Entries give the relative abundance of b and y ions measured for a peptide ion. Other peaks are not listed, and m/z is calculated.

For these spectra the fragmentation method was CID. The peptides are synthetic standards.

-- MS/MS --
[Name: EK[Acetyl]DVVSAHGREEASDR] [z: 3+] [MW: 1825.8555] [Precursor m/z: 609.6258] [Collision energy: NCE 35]
peak_mz;relative abundance;label
175.119;0.030;y1
300.155;0.020;b2
415.182;0.010;b3
431.704;0.020;y7++
448.215;0.060;y4
460.215;0.240;y8++
514.251;0.020;b4
528.745;0.260;y9++
561.289;0.010;b10++
564.263;0.210;y10++
577.258;0.050;y5
607.779;0.150;y11++
657.313;1.000;y12++
690.331;0.010;b12++
706.847;0.300;y13++
764.361;0.750;y14++
826.879;0.070;b15++
862.401;0.010;y7

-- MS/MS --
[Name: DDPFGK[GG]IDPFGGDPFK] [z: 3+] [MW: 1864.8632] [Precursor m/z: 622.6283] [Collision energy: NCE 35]
peak_mz;relative abundance;label
231.061;0.082;b2
328.114;0.016;b3
391.234;0.262;y3
432.716;1.000;y8++
444.217;0.049;b7++
475.182;0.082;b4
490.230;0.246;y9++
501.730;0.148;b8++
532.204;0.033;b5
550.256;0.033;b9++
563.282;0.049;y5
652.301;0.049;b11++
667.841;0.049;y11++
696.351;0.131;y12++
738.326;0.066;b13++
767.372;0.082;y7
769.886;0.148;y13++
774.342;0.082;b6
818.412;0.558;y14++
864.425;0.230;y8
887.426;0.115;b7
979.452;0.049;y9
1002.453;0.213;b8

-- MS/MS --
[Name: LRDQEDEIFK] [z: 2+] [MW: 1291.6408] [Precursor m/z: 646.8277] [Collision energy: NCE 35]
peak_mz;relative abundance;label
270.192;0.060;b2
294.181;0.430;y2
379.177;0.020;b6++
385.219;0.130;b3
407.265;0.180;y3
443.699;0.030;b7++
500.241;0.030;b8++
513.278;0.070;b4
536.308;0.550;y4
573.775;0.010;b9++
590.286;0.060;y9++
651.335;0.020;y5
757.348;0.910;b6
780.377;0.030;y6
886.390;0.760;b7
908.436;0.080;y7
999.474;1.000;b8
1023.463;0.130;y8
1146.543;0.540;b9

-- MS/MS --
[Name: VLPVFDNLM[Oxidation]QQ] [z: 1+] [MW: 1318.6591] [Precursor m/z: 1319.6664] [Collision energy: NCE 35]
peak_mz;relative abundance;label
422.170;0.020;y3
535.254;0.010;y4
556.349;0.020;b5
649.297;0.040;y5
764.324;0.030;y6
785.419;0.030;b7
898.503;0.110;b8
911.393;0.140;y7
1010.461;0.020;y8
1045.539;0.160;b9
1107.514;1.000;y9
1173.597;0.340;b10
1220.598;0.020;y10

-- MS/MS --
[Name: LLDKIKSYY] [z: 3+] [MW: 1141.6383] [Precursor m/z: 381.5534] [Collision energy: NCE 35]
peak_mz;relative abundance;label
182.081;0.240;y1
227.175;0.140;b2
337.181;0.050;y5++
342.202;0.020;b3
345.145;0.010;y2
401.229;0.070;y6++
458.742;0.610;y7++
470.297;0.020;b4
481.289;0.170;b8++
515.284;1.000;y8++
560.271;0.040;y4
673.356;0.030;y5

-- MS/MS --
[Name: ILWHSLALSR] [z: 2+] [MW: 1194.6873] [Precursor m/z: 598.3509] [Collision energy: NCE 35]
peak_mz;relative abundance;label
175.119;0.020;y1
227.175;0.060;b2
262.151;0.040;y2
375.235;0.050;y3
392.227;0.230;y7++
411.237;0.040;b7++
413.255;0.040;b3
446.272;0.100;y4
467.779;0.100;b8++
485.267;1.000;y8++
541.809;0.280;y9++
550.314;0.140;b4
559.356;0.150;y5
637.346;0.070;b5
646.388;0.550;y6
750.430;0.040;b6
783.447;0.460;y7
821.467;0.050;b7
934.551;0.040;b8
969.526;0.250;y8
1021.583;0.030;b9
1082.611;0.010;y9

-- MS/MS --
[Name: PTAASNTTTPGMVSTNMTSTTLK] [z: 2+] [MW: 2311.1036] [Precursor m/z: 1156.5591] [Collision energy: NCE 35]
peak_mz;relative abundance;label
542.257;0.010;b6
549.324;0.020;y5
643.305;0.020;b7
650.372;0.030;y6
744.352;0.010;b8
781.412;0.020;y7
845.400;0.050;b9
895.455;0.030;y8
996.503;0.030;y9
1057.509;0.010;y21++
1083.535;0.190;y10
1108.033;0.010;y22++
1130.515;0.030;b12
1182.604;0.090;y11
1229.583;0.060;b13
1313.644;0.020;y12
1316.615;0.010;b14
1370.665;0.030;y13
1467.718;1.000;y14
1568.766;0.170;y15
1662.746;0.010;b17
1669.813;0.090;y16
1770.861;0.040;y17
1884.904;0.030;y18
1971.936;0.020;y19

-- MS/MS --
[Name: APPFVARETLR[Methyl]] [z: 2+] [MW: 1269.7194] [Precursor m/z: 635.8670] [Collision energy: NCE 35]
peak_mz;relative abundance;label
189.135;0.320;y1
266.150;0.060;b3
302.219;0.140;y2
344.709;0.050;y5++
370.216;0.040;b7++
380.227;0.050;y6++
403.266;0.340;y3
413.218;0.140;b4
429.761;0.120;y7++
485.261;0.080;b9++
503.296;0.120;y8++
512.287;0.180;b5
532.309;0.310;y4
541.803;0.200;b10++
551.822;0.660;y9++
583.324;0.200;b6
600.348;0.760;y10++
688.410;0.060;y5
739.425;0.170;b7
759.447;0.090;y6
858.516;0.070;y7
868.468;0.460;b8
969.515;0.140;b9
1005.584;0.160;y8
1082.599;1.000;b10
1102.637;0.210;y9

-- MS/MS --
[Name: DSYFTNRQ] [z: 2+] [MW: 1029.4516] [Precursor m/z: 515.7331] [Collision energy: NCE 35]
peak_mz;relative abundance;label
147.076;0.021;y1
203.066;0.062;b2
303.178;0.083;y2
333.172;0.010;y5++
366.130;0.323;b3
414.704;0.604;y6++
417.220;0.312;y3
442.698;0.031;b7++
458.220;0.052;y7++
518.268;0.010;y4
614.246;0.115;b5
665.337;1.000;y5
728.289;0.021;b6
828.400;0.177;y6
884.390;0.323;b7

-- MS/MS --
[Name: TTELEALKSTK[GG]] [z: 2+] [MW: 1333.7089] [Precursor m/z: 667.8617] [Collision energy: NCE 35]
peak_mz;relative abundance;label
203.103;0.030;b2
261.156;0.380;y1
332.145;0.140;b3
362.203;0.180;y2
445.229;0.130;b4
449.235;0.400;y3
487.264;0.030;b9++
502.293;0.030;y8++
537.787;0.130;b10++
566.814;0.230;y9++
574.272;0.160;b5
577.330;1.000;y4
617.338;0.080;y10++
645.309;0.240;b6
690.414;0.640;y5
758.393;0.390;b7
761.452;0.960;y6
886.488;0.110;b8
890.494;0.720;y7
973.520;0.170;b9
1003.578;0.340;y8
1074.568;0.250;b10
1132.621;0.140;y9

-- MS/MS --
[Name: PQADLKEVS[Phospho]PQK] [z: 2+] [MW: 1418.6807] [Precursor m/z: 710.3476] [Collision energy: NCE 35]
peak_mz;relative abundance;label
226.119;0.020;b2
372.224;0.020;y3
412.183;0.020;b4
441.240;0.020;b8++
525.267;0.020;b5
539.223;0.020;y4
597.792;0.010;y10++
637.295;0.010;b11++
638.291;0.010;y5
653.362;0.030;b6
661.821;1.000;y11++
767.333;0.010;y6
881.473;0.020;b8
895.428;0.010;y7
1008.513;0.020;y8
1145.524;0.010;b10
1194.577;0.010;y10
1273.582;0.010;b11

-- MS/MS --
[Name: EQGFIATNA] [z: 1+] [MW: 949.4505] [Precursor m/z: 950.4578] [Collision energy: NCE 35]
peak_mz;relative abundance;label
315.130;0.031;b3
376.183;0.016;y4
462.198;0.109;b4
489.267;0.250;y5
575.282;0.672;b5
636.335;0.141;y6
646.320;0.453;b6
693.357;0.297;y7
747.367;0.641;b7
821.415;0.094;y8
861.410;1.000;b8

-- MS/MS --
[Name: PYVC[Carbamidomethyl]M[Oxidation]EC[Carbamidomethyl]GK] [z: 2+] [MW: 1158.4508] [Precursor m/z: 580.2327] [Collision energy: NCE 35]
peak_mz;relative abundance;label
204.134;0.020;y2
261.123;0.449;b2
360.192;0.184;b3
364.165;0.122;y3
400.640;0.102;y6++
450.175;0.122;y7++
493.208;0.224;y4
520.222;0.163;b4
531.706;0.184;y8++
640.243;0.163;y5
667.258;0.143;b5
796.300;0.265;b6
800.274;0.735;y6
899.342;1.000;y7
956.331;0.163;b7
1013.353;0.163;b8
1062.405;0.184;y8